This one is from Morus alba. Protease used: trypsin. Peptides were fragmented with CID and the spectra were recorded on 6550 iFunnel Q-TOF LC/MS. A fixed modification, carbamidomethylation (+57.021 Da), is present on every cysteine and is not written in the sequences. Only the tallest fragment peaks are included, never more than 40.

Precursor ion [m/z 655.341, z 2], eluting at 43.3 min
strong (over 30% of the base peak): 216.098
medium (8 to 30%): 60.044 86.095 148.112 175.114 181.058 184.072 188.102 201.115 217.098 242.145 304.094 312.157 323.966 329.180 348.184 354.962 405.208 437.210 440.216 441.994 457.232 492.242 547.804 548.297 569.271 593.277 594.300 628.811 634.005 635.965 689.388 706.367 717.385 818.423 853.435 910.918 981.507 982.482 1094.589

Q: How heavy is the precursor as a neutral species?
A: It is 1308.667 Da, since (m/z − 1.00728) × 2 gives that value.

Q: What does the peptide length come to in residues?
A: 13 residues in total.

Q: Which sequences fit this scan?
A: SQIQFLTSGGGSK 0.99

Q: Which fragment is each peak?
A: y4 at 348.184; y5 at 405.208; y6 at 492.242; y7 at 593.277; y8 at 706.367; y9 at 853.435; y10 at 981.507; y11 at 1094.589; y11^2 at 547.804; b2 at 216.098; b3 at 329.180; b4 at 457.232; b6 at 717.385; b3-NH3 at 312.157; b4-NH3 at 440.216; a1 at 60.044; a2 at 188.102; Imm-L/I at 86.095

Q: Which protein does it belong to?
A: Purple acid phosphatase (L484_019286, W9SG88, Morus notabilis), residues 269 to 281.

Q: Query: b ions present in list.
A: b2, b3, b4 and b6.

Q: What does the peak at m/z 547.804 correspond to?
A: mz=547.804; ion=y11^2; description=the last 11 residues (IQFLTSGGGSK), charge 2+